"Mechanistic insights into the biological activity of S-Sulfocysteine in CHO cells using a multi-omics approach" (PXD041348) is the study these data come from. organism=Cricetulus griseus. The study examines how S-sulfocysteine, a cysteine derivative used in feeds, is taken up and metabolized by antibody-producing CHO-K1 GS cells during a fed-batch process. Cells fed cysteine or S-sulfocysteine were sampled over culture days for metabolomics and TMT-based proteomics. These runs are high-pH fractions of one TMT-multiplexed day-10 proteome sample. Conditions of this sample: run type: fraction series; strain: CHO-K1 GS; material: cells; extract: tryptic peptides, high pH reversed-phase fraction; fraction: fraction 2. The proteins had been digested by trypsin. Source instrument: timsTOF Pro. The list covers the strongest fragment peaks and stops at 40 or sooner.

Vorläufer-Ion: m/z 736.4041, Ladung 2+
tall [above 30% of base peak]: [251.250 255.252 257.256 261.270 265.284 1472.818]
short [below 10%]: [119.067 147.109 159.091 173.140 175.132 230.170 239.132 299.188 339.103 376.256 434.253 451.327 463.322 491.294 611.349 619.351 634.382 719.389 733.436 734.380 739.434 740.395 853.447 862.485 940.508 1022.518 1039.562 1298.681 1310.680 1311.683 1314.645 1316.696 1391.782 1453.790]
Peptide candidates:
* (+304.21)-WQDGTEK(+304.21) (good, 90%)
Modified residues: a TMTpro tag on the N-terminus and a TMTpro tag on K7 | Molecular formula: C53[13C]14H104N12[15N]4O20 | Theoretical neutral mass: 1470.7964 Da | Mass error: -1.9 ppm | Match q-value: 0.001 | From protein: Inactive rhomboid protein (Rhbdf2, A0A8C2QEV3) | Observed mass: 1470.794 Da
What each peak is: {"W immonium": 159.091, "y1": 451.327, "b1": 491.294, "b2": 619.351, "b3": 734.380, "y5": 853.447}